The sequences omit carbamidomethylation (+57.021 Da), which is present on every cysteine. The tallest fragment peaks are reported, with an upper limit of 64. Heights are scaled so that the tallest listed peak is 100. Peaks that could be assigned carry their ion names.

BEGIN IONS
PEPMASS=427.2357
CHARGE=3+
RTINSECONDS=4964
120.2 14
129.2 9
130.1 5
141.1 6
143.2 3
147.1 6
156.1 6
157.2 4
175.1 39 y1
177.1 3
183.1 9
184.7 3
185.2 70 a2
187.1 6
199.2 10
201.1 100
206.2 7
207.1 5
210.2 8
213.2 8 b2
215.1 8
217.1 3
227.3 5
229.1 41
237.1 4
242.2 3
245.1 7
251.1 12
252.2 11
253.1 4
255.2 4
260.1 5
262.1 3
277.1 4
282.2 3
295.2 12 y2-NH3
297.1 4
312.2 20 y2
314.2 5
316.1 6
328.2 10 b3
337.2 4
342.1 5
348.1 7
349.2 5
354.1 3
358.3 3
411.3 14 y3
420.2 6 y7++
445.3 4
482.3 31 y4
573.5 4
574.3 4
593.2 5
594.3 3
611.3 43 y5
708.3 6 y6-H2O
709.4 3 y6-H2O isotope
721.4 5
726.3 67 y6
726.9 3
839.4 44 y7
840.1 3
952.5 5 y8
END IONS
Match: LVDLLDEAVHR
Match confidence: 0.99
Next best: none
Calculated mass: 1278.6932 Da; Precursor error: -6.2 ppm; Intensity explained: 49%; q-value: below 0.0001; Neutral mass: 1278.685 Da

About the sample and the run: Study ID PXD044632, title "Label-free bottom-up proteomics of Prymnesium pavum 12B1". This sample is of Prymnesium parvum origin. Lyophilized cells lysed in urea/SDS buffer, sonicated, reduced (DTT), alkylated (IAA), trypsin digested; nanoLC C18 (150 mm) 183-min gradient, Orbitrap Fusion positive mode, data-dependent HCD with ion-trap MS2. The sample: strain: 12B1; material: lyophilized cell pellet; extract: tryptic peptides (urea/SDS lysate). Proteins were proteolysed with trypsin. Spectra from Orbitrap Fusion, fragmentation method HCD. MS2 resolution: low (0.5 m/z tolerance).